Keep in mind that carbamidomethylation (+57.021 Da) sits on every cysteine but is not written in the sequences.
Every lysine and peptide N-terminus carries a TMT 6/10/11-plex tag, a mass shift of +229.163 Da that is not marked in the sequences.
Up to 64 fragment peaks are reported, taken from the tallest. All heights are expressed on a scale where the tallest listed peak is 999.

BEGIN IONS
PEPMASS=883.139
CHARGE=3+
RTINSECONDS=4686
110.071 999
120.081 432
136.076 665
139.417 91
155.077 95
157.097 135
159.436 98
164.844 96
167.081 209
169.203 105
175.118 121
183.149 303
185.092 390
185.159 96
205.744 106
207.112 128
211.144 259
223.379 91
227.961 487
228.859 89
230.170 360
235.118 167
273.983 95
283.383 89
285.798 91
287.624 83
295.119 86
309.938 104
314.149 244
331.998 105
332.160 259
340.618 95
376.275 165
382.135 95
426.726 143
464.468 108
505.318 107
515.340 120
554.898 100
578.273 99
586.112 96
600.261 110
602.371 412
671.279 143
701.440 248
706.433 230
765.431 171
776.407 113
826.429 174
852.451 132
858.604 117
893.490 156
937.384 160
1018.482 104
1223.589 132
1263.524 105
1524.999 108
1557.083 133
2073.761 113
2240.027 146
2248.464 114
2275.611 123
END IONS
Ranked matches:
  SVVSYQCSTLPIFSGSTVEK: fairly high, 90%
PTMs: only the fixed ones
Formula: C112[13C]8H193N25[15N]2O37S
Monoisotopic mass: 2646.3980 Da
Explained intensity: 25%
Bonds covered: 6 of 19
Protein's organism: Drosophila melanogaster
Observed mass: 2646.395 Da
Stretches of unproven order: S1-V3, C7-V18
Assignments:
| m/z | ion |
|---|---|
| 120.08 | imm F |
| 136.08 | imm Y |
| 230.17 | tag ion |
| 376.28 | y1 |
| 505.32 | y2 |
| 515.34 | b3 |
| 602.37 | b4 |
| 765.43 | b5 |
| 893.49 | b6 |
| 1223.59 | b9-H2O |

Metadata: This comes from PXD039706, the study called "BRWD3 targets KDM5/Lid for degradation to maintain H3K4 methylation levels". The specimen is from Drosophila melanogaster. Sample details: material: embryos; time: 18-24 h after egg laying; extract: anti-HA immunoprecipitation; mixed conditions: BRWD3-HA IP and Oregon-R control IP, 3 replicates each. The protein sample was treated with trypsin for digestion. Instrument: Orbitrap Fusion, HCD.